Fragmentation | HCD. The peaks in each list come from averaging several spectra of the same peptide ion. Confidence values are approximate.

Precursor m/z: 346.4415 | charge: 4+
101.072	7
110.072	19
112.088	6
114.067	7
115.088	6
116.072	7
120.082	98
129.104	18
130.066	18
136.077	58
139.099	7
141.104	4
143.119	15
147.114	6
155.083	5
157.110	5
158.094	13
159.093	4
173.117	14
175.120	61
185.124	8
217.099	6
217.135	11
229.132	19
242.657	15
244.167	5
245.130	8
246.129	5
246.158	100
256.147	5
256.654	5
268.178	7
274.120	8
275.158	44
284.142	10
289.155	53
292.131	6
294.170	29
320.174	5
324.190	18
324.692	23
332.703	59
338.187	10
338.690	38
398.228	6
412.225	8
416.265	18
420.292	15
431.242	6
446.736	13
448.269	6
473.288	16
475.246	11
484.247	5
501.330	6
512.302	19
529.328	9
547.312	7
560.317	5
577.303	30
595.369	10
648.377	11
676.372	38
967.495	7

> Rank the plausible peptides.
RHPWVFSGAVAR (prob. 0.99)

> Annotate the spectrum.
110.072 immonium H, 112.088 immonium R-NH3, 120.082 immonium F, 157.110 y1-H2O, 158.094 y1-NH3, 159.093 immonium W, 173.117 y3++, 175.120 y1, 229.132 y2-NH3, 246.158 y2, 256.147 int PW-CO, 274.120 int FSG-H2O, 284.142 int PW, 289.155 b4++, 292.131 int FSG, 294.170 b2, 338.690 b5++, 412.225 b6++, 416.265 y4, 446.736 b7-H2O++, 473.288 y5, 475.246 b8-H2O++, 484.247 b8++, 560.317 y6, 577.303 b4, 648.377 a5, 676.372 b5, 967.495 b8

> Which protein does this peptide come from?
Ribosomal RNA large subunit methyltransferase I (rlmI, P75876), residues 18 to 29.

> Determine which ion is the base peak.
Assignment for m/z 246.158: y2, i.e. the last 2 residues (AR), charge 1+.

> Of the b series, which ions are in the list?
b2, b4, b5, b6 and b8.